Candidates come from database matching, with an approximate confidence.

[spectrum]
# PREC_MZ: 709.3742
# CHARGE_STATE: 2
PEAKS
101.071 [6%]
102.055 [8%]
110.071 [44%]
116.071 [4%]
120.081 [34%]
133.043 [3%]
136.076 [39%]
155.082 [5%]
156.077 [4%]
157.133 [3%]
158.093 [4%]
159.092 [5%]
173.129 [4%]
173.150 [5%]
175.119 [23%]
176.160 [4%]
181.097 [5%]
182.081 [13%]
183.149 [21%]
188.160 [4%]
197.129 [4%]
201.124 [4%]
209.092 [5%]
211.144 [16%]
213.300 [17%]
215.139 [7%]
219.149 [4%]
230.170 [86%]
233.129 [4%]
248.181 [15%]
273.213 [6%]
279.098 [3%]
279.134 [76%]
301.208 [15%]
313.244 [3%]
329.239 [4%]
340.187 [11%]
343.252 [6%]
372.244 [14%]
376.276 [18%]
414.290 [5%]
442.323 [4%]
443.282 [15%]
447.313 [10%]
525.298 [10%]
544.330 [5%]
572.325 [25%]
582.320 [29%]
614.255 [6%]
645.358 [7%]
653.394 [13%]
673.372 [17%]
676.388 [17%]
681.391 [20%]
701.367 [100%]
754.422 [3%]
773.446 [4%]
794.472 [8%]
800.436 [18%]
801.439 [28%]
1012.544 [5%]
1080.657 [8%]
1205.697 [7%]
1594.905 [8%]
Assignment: [TMT6plex]-AAAEEVPIEPY (prob. 0.99)
Formula: C62[13C]4H101N12[15N]O21; Theoretical neutral mass: 1416.7340 Da; Precursor error: -0.1 ppm; Share of listed intensity explained: 48%; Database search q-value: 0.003; Taxon: Homo sapiens; Specificity: one end was not made by the enzyme
Peak assignments:
* 102.055 = imm. E
* 136.076 = imm. Y
* 182.081 = y1
* 230.170 = intact tag
* 273.213 = a1
* 279.134 = y2
* 301.208 = b1
* 340.187 = int. PIE
* 372.244 = b2
* 443.282 = b3
* 544.330 = a4
* 572.325 = b4
* 673.372 = a5
* 701.367 = b5
* 800.436 = b6

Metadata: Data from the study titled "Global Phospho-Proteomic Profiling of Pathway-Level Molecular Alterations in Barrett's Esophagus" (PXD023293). Sample source (organism): Homo sapiens. Conditions of this sample: material: esophageal biopsy; multiplexed: Barrett's esophagus, paired adjacent normal and non-Barrett's control biopsies. Cleaved with trypsin. Mass spectrometer: Q Exactive HF-X. The software merged each recognised isotope cluster into one peak at charge 1.